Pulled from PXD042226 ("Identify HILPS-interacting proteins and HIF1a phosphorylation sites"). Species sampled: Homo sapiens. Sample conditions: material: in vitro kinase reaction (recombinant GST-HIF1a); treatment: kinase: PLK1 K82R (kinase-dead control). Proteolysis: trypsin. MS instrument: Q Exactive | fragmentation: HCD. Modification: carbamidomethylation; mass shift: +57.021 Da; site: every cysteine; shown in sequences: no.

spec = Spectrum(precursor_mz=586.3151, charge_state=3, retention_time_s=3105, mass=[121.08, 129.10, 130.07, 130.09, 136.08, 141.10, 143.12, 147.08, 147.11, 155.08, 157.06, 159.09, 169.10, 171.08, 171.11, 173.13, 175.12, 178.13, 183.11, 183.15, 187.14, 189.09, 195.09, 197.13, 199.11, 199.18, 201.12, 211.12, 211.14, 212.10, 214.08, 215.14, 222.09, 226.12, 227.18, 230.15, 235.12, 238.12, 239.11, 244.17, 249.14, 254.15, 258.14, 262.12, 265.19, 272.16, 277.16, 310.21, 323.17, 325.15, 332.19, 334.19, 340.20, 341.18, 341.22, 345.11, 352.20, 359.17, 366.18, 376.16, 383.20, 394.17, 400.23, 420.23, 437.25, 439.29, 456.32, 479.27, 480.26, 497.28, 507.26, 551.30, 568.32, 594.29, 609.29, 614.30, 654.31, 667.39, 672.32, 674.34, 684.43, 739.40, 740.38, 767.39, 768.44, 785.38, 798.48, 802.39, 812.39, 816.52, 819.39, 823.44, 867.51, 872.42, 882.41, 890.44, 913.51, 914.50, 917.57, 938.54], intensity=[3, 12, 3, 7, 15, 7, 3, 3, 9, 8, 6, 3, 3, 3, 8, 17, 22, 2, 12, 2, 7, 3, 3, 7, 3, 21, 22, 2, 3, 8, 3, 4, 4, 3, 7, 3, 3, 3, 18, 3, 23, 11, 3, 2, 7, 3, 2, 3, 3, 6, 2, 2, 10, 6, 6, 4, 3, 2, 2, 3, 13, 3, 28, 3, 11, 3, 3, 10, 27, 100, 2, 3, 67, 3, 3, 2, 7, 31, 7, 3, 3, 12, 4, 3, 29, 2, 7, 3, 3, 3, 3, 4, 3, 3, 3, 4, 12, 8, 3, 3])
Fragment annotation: 175.12 -> y1, 400.23 -> y4, 497.28 -> y5, 249.14 -> y5++, 568.32 -> y6, 667.39 -> y7, 768.44 -> y8, 867.51 -> y9, 938.54 -> y10, 672.32 -> b7, 819.39 -> b8, 383.20 -> y4-NH3, 480.26 -> y5-NH3, 654.31 -> b7-H2O, 872.42 -> b9-H2O, 189.09 -> a2, 141.10 -> int AP-CO, 143.12 -> int AV-CO, 155.08 -> int GP, 169.10 -> int AP, 171.11 -> int AV, 173.13 -> int SL-CO, 183.11 -> int SL-H2O, 199.11 -> int PT, 201.12 -> int SL, 226.12 -> int PGA, 254.15 -> int AVT-H2O, 272.16 -> int AVT, 323.17 -> int APPG
Interpretation: [Acetyl]-SSGPTSLFAVTVAPPGAR - tentative
Precursor neutral mass: 1755.923 Da